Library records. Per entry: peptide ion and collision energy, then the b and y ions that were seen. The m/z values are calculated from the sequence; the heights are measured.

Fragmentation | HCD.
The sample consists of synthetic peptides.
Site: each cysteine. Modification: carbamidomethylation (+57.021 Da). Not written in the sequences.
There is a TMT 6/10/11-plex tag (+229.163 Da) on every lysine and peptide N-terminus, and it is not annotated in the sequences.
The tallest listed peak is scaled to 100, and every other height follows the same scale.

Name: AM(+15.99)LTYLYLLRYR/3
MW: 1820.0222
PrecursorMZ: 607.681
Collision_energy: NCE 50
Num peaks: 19
175.12 88 y1
247.65 2 y3²⁺
301.21 100 b1
304.19 2 y4²⁺
338.18 38 y2
360.73 6 y5²⁺
442.26 6 y6²⁺
448.24 40 b2
494.28 5 y3
498.80 3 y7²⁺
561.33 12 b3
607.37 7 y4
630.86 3 y9²⁺
662.37 12 b4
687.40 2 y10²⁺
720.45 7 y5
883.51 12 y6
996.60 5 y7
1159.66 3 y8

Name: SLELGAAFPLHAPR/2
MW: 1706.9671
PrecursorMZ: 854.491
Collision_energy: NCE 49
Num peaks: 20
175.12 45 y1
272.17 34 y2
317.20 100 b1
343.21 16 y3
419.24 15 y7²⁺
430.29 41 b2
480.27 11 y4
559.33 86 b3
593.35 3 y5
672.41 28 b4
690.40 11 y6
729.43 83 b5
800.47 78 b6
837.47 2 y7
871.51 53 b7
908.51 3 y8
979.55 2 y9
1018.58 17 b8
1036.57 3 y10
1149.65 3 y11

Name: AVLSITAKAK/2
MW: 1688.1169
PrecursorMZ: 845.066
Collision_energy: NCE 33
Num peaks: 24
301.21 54 b1
376.28 100 y1
400.28 83 b2
447.31 39 y2
488.83 11 y5²⁺
513.36 52 b3
588.89 8 y7²⁺
600.39 39 b4
621.91 15 b8²⁺
645.43 7 y8²⁺
657.43 17 b9²⁺
694.97 18 y9²⁺
713.48 24 b5
804.57 13 y3
814.52 22 b6
875.61 27 y4
885.56 9 b7
976.66 51 y5
1089.74 13 y6
1176.77 40 y7
1242.82 12 b8
1289.86 36 y8
1313.86 6 b9
1388.92 13 y9

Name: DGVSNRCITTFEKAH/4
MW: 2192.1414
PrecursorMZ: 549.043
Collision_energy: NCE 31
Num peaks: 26
156.08 88 y1
227.11 14 y2
292.69 8 y3²⁺
345.20 6 b1
357.21 4 y4²⁺
402.22 2 b2
429.74 3 b6²⁺
430.75 4 y5²⁺
481.27 2 y6²⁺
497.94 15 y10³⁺
501.29 4 b3
509.75 3 b7²⁺
531.79 5 y7²⁺
566.29 5 b8²⁺
584.37 5 y3
588.33 3 y8²⁺
616.82 5 b9²⁺
616.99 4 y14³⁺
656.35 51 b13³⁺
667.34 13 b10²⁺
668.35 5 y9²⁺
680.03 100 b14³⁺
713.41 3 y4
740.87 6 b11²⁺
746.40 11 y10²⁺
805.40 4 b12²⁺

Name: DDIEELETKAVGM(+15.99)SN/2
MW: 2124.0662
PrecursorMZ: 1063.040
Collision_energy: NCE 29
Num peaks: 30
220.09 3 y2
345.20 27 b1
367.13 2 y3
424.15 2 y4
460.22 64 b2
523.22 3 y5
573.31 16 b3
594.26 3 y6
702.35 21 b4
766.42 41 b9²⁺
801.93 64 b10²⁺
831.39 25 b5
851.47 100 b11²⁺
879.98 35 b12²⁺
944.48 18 b6
951.51 7 y7
953.50 17 b13²⁺
997.01 16 b14²⁺
1052.56 9 y8
1073.52 20 b7
1174.57 6 b8
1181.60 5 y9
1294.69 4 y10
1423.73 2 y11
1531.83 3 b9
1552.77 2 y12
1602.86 6 b10
1665.86 2 y13
1701.93 2 b11
1905.99 2 b13

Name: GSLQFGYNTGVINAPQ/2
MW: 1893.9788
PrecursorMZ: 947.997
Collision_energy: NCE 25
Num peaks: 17
147.08 6 y1
244.13 100 y2
315.17 12 y3
429.21 3 y4
487.31 1 b3
542.29 2 y5
615.37 4 b4
762.43 3 b5
819.46 2 b6
982.52 4 b7
1096.56 3 b8
1197.61 2 b9
1254.63 3 b10
1353.70 7 b11
1466.78 5 b12
1580.83 4 b13
1651.86 8 b14

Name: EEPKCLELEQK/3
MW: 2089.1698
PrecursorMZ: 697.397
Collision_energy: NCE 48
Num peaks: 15
359.21 100 b1
376.28 46 y1
471.79 7 b4²⁺
488.26 79 b2
504.33 31 y2
551.80 12 b5²⁺
585.31 7 b3
608.34 6 b6²⁺
633.38 13 y3
672.87 12 b7²⁺
729.41 5 b8²⁺
746.46 12 y4
875.50 5 y5
942.57 2 b4
988.59 2 y6

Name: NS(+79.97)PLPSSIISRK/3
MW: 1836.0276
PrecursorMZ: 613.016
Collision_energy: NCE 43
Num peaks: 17
266.69 3 y2²⁺
310.21 2 y3²⁺
344.21 45 b1
376.28 100 y1
423.29 3 y5²⁺
466.81 4 y6²⁺
511.21 8 b2
558.85 47 y8²⁺
615.39 7 y9²⁺
619.41 8 y3
663.92 14 y10²⁺
721.35 9 b4
732.49 5 y4
845.58 2 y5
932.61 3 y6
1019.64 6 y7
1116.69 33 y8

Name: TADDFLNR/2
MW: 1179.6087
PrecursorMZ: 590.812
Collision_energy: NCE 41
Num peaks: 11
175.12 45 y1
289.16 6 y2
331.22 10 b1
402.26 11 b2
517.28 24 b3
549.31 58 y4
632.31 100 b4
664.34 27 y5
779.37 36 y6
850.41 7 y7
892.46 6 b6